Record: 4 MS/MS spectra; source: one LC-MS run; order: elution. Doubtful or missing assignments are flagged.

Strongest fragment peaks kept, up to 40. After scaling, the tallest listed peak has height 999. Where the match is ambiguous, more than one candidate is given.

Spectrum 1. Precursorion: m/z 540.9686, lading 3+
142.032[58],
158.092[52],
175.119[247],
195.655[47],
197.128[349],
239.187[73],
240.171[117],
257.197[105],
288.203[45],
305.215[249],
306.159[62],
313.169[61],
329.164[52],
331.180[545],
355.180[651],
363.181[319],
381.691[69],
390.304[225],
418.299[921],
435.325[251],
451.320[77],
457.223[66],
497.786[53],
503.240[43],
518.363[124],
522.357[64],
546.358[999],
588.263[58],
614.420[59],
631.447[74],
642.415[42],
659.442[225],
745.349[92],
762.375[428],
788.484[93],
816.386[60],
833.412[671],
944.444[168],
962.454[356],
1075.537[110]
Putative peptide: unassigned

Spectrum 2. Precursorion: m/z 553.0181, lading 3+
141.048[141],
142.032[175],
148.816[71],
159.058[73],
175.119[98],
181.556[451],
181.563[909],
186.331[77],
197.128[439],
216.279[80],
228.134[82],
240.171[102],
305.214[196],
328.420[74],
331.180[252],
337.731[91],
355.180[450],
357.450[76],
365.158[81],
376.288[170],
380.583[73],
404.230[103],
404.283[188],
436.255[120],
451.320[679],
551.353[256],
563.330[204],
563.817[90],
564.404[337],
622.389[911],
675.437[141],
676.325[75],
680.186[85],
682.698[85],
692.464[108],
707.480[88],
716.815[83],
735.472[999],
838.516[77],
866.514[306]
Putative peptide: (tmtpro)-VFALMVQLK(tmtpro)
Reliability: 0.99
Alternatives: none
Modified residues: a TMTpro tag on the N-terminus and a TMTpro tag on K9
Calculated monoisotopic mass: 1656.0294 Da
Bonds covered: 8 of 8
Explained peaks:
- int VQ, 228.134
- cleaved tag, 305.214
- a1, 376.288
- b1, 404.283
- y1, 451.320
- b2, 551.353
- y2, 564.404
- b3, 622.389
- y3-NH3, 675.437
- y3, 692.464
- a4, 707.480
- b4, 735.472
- a5, 838.516
- b5, 866.514

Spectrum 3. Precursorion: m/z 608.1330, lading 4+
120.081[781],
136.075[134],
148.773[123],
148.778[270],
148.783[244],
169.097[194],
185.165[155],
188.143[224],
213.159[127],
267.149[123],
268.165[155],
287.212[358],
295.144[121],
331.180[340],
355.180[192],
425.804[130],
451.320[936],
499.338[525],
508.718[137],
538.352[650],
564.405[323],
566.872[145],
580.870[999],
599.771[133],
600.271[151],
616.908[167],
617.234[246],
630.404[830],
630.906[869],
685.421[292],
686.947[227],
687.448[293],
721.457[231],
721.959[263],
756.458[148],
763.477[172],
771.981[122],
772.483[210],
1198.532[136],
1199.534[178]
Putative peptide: (tmtpro)-K(tmtpro)LFYVLSTLAFSK(tmtpro)
Reliability: 0.95
Alternatives: none
Modified residues: a TMTpro tag on the N-terminus, a TMTpro tag on K1 and a TMTpro tag on K13
Calculated monoisotopic mass: 2428.4915 Da
Bonds covered: 9 of 12
Explained peaks:
- imm(F), 120.081
- imm(Y), 136.075
- int VL-CO, 185.165
- int VL, 213.159
- b2++, 425.804
- y1, 451.320
- b3++, 499.338
- y2, 538.352
- b4++, 580.870
- b5++, 630.404
- b5++ iso1, 630.906
- y3, 685.421
- b6++, 686.947
- b6++ iso1, 687.448
- b7-H2O++, 721.457
- b7-H2O++ iso1, 721.959
- y4, 756.458
- b8-H2O++, 771.981
- b8-H2O++ iso1, 772.483

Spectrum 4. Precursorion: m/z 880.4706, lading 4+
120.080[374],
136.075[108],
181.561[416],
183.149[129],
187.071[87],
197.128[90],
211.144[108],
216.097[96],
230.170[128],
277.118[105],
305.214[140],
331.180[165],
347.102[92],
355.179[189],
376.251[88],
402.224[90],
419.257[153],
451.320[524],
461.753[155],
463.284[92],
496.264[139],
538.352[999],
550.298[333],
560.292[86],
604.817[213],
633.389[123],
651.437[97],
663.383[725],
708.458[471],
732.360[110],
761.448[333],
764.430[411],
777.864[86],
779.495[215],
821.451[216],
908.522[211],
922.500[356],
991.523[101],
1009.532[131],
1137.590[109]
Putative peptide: unassigned

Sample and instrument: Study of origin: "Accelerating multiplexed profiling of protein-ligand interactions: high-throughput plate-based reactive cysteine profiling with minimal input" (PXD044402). Sample source (organism): Homo sapiens. The study develops a plate-based, low-input, 18-plex TMT reactive cysteine profiling platform and uses it to screen electrophile libraries and covalent drugs for cysteine engagement in native human cell proteomes. Compound-treated lysates are labelled with a desthiobiotin iodoacetamide probe, multiplexed with TMT, enriched on streptavidin and analysed by LC-MS/MS. HEK293T lysate (10–20 µg) treated with compounds (50 µM, 1 h), DBIA probe labelling, SP3 one-pot digestion (Lys-C/trypsin), TMT 18-plex labelling, streptavidin enrichment of probe-labelled cysteine peptides, fractionation, Orbitrap Eclipse LC-MS/MS. Sample details: strain: HEK293T; material: cell lysate; extract: DBIA-labelled cysteine peptides, streptavidin enrichment. The digesting enzyme was trypsin. These are HCD spectra acquired on Orbitrap Eclipse.